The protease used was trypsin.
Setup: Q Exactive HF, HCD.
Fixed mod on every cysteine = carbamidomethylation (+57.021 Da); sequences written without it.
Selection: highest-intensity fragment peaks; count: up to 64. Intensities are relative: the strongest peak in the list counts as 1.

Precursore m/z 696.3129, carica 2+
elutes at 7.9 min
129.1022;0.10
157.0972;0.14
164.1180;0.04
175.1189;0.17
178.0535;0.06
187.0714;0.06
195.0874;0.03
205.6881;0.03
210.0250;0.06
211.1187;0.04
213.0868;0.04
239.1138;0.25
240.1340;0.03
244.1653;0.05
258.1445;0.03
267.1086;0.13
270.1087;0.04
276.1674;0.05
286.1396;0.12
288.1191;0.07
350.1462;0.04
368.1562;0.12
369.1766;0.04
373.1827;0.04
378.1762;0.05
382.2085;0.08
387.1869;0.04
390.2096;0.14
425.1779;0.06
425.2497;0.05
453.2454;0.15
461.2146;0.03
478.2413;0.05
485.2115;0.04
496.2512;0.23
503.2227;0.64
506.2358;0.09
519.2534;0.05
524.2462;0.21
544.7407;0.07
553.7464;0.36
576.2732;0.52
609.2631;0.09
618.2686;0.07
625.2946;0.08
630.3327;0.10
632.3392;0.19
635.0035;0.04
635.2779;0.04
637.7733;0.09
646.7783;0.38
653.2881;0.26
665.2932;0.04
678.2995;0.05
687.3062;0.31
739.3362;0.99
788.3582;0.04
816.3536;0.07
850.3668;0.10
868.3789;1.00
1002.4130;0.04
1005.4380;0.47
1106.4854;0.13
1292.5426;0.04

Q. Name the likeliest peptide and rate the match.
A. VGETHEYGENTR
Estimated probability: 99%

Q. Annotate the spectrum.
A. y(1) = 175.1189 | y(2) = 276.1674 | y(3) = 390.2096 | y(4) = 519.2534 | y(5) = 576.2732 | y(6) = 739.3362 | y(7) = 868.3789 | y(8) = 1005.4380 | y(8)(2+) = 503.2227 | y(9) = 1106.4854 | y(9)(2+) = 553.7464 | y(10)(2+) = 618.2686 | y(11) = 1292.5426 | y(11)(2+) = 646.7783 | b(2) = 157.0972 | b(3) = 286.1396 | b(4) = 387.1869 | b(5) = 524.2462 | b(6) = 653.2881 | b(7) = 816.3536 | b(9) = 1002.4130 | b(11)(2+) = 609.2631 | y(3)-NH3 = 373.1827 | y(7)-H2O = 850.3668 | y(9)-H2O(2+) = 544.7407 | y(11)-H2O(2+) = 637.7733 | b(4)-H2O = 369.1766 | b(5)-H2O = 506.2358 | b(6)-H2O = 635.2779 | a(2) = 129.1022 | a(3) = 258.1445 | a(5) = 496.2512 | a(6) = 625.2946 | a(7) = 788.3582 | p-H2O(2+) = 687.3062 | internal GE = 187.0714 | internal TH-CO = 211.1187 | internal TH = 239.1138 | internal HE = 267.1086 | internal GET-H2O = 270.1087 | internal GET = 288.1191 | internal ETH-H2O = 350.1462 | internal ETH = 368.1562 | internal GETH = 425.1779